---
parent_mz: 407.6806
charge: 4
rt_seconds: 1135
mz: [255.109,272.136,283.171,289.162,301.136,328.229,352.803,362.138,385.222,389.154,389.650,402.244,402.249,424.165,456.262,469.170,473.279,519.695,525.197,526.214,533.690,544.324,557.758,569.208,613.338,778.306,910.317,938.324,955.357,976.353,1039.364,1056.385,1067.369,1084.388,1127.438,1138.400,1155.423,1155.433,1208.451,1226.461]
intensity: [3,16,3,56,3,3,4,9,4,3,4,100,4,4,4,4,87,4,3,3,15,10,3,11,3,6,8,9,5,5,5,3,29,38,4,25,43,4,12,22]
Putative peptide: QNYHHDC(cam)EAAINR
Est. probability: 0.90
Formula: C66H98N24O23S; Theoretical neutral mass: 1626.6957 Da; Precursor error: -1.5 ppm; Bonds covered: 5 of 12
Ion assignments: {"y2-NH3": 272.136, "y2": 289.162, "b8 3+": 362.138, "y3-NH3": 385.222, "b6-H2O 2+": 389.154, "b6-NH3 2+": 389.650, "y3": 402.244, "y4-NH3": 456.262, "b7-H2O 2+": 469.170, "y4": 473.279, "b4-NH3": 526.214, "b8-H2O 2+": 533.690, "y5": 544.324, "b9-H2O 2+": 569.208, "b7-NH3": 938.324, "b7": 955.357, "b8-NH3": 1067.369, "b8": 1084.388, "b9-NH3": 1138.400, "b9": 1155.423, "b10-H2O": 1208.451, "b10": 1226.461}

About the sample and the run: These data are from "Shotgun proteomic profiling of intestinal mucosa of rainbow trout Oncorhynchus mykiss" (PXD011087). This one is from Oncorhynchus mykiss. Protease: trypsin. Acquisition instrument: TripleTOF 5600.